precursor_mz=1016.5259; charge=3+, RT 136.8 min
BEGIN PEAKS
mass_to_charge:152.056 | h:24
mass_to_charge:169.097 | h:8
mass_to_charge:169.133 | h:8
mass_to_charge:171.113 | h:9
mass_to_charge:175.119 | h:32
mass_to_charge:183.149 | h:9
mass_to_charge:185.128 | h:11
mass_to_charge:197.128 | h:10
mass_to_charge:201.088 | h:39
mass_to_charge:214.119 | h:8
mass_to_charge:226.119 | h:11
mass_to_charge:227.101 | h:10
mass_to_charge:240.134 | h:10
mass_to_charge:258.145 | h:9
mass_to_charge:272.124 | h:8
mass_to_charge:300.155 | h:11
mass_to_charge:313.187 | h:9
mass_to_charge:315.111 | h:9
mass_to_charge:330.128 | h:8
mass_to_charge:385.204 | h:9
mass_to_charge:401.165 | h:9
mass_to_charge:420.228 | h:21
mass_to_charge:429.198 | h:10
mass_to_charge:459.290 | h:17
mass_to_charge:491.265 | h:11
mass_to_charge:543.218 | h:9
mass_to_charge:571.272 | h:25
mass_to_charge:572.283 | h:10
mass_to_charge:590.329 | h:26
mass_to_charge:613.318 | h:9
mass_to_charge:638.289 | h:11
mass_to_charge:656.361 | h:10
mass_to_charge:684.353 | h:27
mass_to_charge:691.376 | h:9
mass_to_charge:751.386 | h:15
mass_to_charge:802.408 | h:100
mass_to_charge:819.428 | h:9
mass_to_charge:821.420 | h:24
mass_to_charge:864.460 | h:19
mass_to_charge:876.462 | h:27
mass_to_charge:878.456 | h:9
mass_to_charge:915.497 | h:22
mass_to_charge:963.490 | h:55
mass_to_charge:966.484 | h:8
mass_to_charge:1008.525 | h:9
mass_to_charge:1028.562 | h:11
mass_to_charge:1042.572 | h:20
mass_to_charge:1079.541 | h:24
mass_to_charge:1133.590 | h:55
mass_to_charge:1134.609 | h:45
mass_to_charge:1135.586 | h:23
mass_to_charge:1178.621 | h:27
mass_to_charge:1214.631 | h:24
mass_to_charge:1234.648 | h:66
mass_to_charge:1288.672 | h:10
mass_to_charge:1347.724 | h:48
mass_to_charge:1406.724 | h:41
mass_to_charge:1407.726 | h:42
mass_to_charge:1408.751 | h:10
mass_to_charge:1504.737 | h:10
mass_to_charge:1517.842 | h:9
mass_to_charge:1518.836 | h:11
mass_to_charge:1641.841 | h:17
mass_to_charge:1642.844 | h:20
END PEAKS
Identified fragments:
* 258.145 = y2-H2O
* 300.155 = internal-LDA
* 315.111 = internal-PC[+57.0215]G
* 590.329 = y4
* 638.289 = b7
* 684.353 = y12-NH3²⁺
* 751.386 = b8
* 802.408 = y6
* 821.420 = y14²⁺
* 864.460 = b9
* 915.497 = y7
* 1008.525 = b11
* 1028.562 = y8
* 1079.541 = b12
* 1178.621 = b13
* 1214.631 = y10
* 1406.724 = b15
* 1407.726 = b15 13C
* 1641.841 = y14
* 1642.844 = y14 13C
Rank 1: GSEVGAHILSGAVLDPC[+57.0215]GLDALIPDWKEK (90%)
Calculated monoisotopic mass: 3046.5434 Da
Matched intensity: 39%
Cleavages seen: 12 of 28
From protein: Electron transfer flavoprotein-ubiquinone oxidoreductase (SPO0316, Q5LXA0)
Organism: Ruegeria pomeroyi

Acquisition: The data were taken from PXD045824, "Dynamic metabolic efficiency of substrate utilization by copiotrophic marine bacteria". The study covers Alteromonas macleodii and Ruegeria pomeroyi DSS-3. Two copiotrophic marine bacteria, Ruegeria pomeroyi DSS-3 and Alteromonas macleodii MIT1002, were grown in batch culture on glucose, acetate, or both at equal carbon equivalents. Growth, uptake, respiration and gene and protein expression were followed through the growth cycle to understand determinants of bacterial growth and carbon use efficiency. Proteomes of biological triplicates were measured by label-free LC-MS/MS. Recorded for this sample: strain: DSS-3; material: cells; medium: glucose + acetate. Proteins were digested with trypsin. Mass spectrometer used: Orbitrap Fusion.